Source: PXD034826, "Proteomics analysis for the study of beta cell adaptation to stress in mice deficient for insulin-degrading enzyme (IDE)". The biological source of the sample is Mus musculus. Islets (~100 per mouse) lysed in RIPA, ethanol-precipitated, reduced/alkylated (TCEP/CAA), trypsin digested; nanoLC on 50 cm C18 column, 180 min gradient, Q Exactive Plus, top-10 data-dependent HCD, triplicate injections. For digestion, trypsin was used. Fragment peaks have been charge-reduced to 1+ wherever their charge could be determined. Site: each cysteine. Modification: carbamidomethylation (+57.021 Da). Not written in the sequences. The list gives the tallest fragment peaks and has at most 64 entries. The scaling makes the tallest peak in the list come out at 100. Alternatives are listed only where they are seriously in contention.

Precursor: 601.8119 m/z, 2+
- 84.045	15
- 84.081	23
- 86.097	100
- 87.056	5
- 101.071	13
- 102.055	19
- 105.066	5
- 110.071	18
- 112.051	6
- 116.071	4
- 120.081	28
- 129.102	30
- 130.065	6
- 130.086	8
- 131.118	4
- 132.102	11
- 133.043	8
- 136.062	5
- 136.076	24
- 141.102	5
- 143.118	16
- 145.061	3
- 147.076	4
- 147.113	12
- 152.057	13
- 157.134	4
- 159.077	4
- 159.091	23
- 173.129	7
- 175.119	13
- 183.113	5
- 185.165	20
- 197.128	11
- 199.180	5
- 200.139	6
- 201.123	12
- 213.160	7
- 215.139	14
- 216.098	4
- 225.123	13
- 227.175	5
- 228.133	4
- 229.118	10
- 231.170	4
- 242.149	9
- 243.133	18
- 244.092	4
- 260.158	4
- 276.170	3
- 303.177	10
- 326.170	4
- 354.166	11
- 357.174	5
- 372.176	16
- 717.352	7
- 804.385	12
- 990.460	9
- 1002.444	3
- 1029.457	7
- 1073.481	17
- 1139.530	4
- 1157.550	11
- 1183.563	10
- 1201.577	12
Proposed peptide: VLWSGLEDQR
P(correct): 99%
Mods: none; Calculated monoisotopic mass: 1201.6091 Da; Intensity explained: 34%; Protein: Integrin alpha-3 (Itga3, Q62470); Protein positions: 147-156; Organism: Mus musculus; Measured neutral mass: 1201.609 Da; Residues the ladder does not order: V1-L2, G5-D8
Annotation: 175.12 y1 | 303.18 y2 | 717.35 y6 | 804.39 y7 | 990.46 y8 | 213.16 b2 | 185.17 a2 | 84.05 imm(E-H2O) | 86.10 imm(L/I) | 101.07 imm(Q) | 102.06 imm(E) | 159.09 imm(W)